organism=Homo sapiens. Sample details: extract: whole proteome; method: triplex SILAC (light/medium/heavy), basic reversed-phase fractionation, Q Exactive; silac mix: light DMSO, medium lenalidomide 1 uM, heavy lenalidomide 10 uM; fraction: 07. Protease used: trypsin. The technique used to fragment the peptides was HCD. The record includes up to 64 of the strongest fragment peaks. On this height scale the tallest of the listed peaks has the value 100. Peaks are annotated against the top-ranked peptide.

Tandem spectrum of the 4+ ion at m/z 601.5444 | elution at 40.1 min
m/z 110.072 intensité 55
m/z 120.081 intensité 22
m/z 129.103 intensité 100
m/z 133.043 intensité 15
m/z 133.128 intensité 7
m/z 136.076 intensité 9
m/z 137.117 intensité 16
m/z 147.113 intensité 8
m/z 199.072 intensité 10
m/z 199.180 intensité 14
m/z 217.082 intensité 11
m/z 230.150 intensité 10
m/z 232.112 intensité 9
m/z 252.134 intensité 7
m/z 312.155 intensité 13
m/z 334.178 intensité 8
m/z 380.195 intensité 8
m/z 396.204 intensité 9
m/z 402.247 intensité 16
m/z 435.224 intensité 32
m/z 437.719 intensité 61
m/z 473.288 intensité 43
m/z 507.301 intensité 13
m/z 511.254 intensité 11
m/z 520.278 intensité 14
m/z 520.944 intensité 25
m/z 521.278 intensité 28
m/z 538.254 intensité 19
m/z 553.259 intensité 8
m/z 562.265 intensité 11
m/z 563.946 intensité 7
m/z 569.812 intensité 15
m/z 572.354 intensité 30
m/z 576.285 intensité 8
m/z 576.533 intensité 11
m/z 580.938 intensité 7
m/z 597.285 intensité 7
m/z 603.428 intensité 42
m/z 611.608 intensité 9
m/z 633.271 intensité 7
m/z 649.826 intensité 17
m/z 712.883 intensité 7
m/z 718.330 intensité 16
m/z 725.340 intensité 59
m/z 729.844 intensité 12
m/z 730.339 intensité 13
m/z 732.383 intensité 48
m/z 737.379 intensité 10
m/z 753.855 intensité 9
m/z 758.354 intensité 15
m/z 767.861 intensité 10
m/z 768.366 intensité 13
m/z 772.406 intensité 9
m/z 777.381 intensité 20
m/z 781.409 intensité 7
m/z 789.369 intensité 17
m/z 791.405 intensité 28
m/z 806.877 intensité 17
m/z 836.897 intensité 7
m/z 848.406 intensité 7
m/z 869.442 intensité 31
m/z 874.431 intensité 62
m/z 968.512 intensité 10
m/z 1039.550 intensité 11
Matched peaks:
y4: 402.25
y5 +A: 473.29
y6 +V: 572.35
y7 +C[+57.0215]: 732.38
y8 +H: 869.44
y8++: 435.22
y9 +V: 968.51
y10 +A: 1039.55
y10++: 520.28
y11++ +V: 569.81
y12++ +C[+57.0215]: 649.83
y13++ +C[+57.0215]: 729.84
y14++ +G: 758.35
y15++ +P: 806.88
y15+++: 538.25
y19+++: 725.34
y20++++ +K: 576.29
b2 +TK: 230.15
b6: 791.41
b6++: 396.20
b9++ +PGC[+57.0215]: 553.26
b10++ +C[+57.0215]: 633.27
b12++ +VA: 718.33
b13++ +V: 767.86
precursor-NH3++++: 597.29
int. FREE: 562.27
immonium H: 110.07
immonium F: 120.08
immonium C(cam): 133.04
y20++++ isotope: 576.53
y13++ isotope: 730.34
b13++ isotope: 768.37
Top hit: TKFREEPGC[+57.0215]C[+57.0215]VAVHC[+57.0215]VAGLGR - almost certain, 99%
PTMs: carbamidomethylation on C9, carbamidomethylation on C10 and carbamidomethylation on C15
Formula: C100H163N33O30S3
Theoretical neutral mass: 2402.1406 Da
Precursor mass error: +3.3 ppm
Matched intensity: 52%
Bonds covered: 14 of 20
Measured neutral mass: 2402.148 Da
Order not shown by the fragments: F3-E6, G18-R21